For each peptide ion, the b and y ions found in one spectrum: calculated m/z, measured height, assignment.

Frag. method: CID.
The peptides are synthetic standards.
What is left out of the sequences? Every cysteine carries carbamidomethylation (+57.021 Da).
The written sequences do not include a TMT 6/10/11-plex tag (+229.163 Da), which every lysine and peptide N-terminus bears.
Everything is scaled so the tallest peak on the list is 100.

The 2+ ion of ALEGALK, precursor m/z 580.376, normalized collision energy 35
301.2073 48 b1
376.2757 50 y1
414.2914 44 b2
430.2762 6 y6^2
489.3598 31 y2
543.3340 95 b3
560.3969 12 y3
600.3555 15 b4
617.4184 100 y4
671.3926 37 b5
746.4610 52 y5
784.4766 33 b6
859.5450 53 y6

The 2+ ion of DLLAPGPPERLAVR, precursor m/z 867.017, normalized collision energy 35
345.1971 7 b1
458.2812 10 b2
546.3196 4 y10^2
571.3653 14 b3
581.8382 3 y11^2
614.4097 6 y5
638.3666 3 b10^2
642.4024 19 b4
694.9086 100 b11^2
730.4271 3 b12^2
739.4551 1 b5
743.4523 2 y6
779.9614 6 b13^2
796.4766 3 b6
840.5050 1 y7
937.5578 2 y8
990.5822 1 b8
1091.6320 9 y10
1119.6248 4 b9
1162.6691 3 y11
1275.7258 2 b10
1388.8099 2 b11
1558.9154 6 b13

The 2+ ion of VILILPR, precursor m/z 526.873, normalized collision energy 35
175.1190 13 y1
272.1717 16 y2
329.2386 59 b1
385.2558 11 y3
442.3227 39 b2
498.3398 25 y4
555.4067 56 b3
611.4239 42 y5
668.4908 87 b4
724.5080 100 y6
781.5749 89 b5
878.6276 7 b6

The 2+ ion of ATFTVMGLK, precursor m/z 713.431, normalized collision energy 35
301.2073 24 b1
376.2757 55 y1
402.2550 29 b2
489.3598 18 y2
512.8068 1 y7^2
546.3813 74 y3
549.3234 30 b3
650.3711 53 b4
677.4218 100 y4
749.4395 52 b5
776.4902 42 y5
877.5378 57 y6
880.4800 51 b6
937.5015 29 b7
1024.6062 36 y7
1050.5856 39 b8
1125.6539 49 y8

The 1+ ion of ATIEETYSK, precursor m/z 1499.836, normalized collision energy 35
463.3078 20 y2
515.3391 17 b3
626.3711 42 y3
644.3817 47 b4
727.4188 67 y4
773.4243 78 b5
856.4614 100 y5
874.4719 74 b6
985.5040 50 y6
1037.5353 67 b7
1098.5880 34 y7
1124.5673 67 b8
1199.6357 71 y8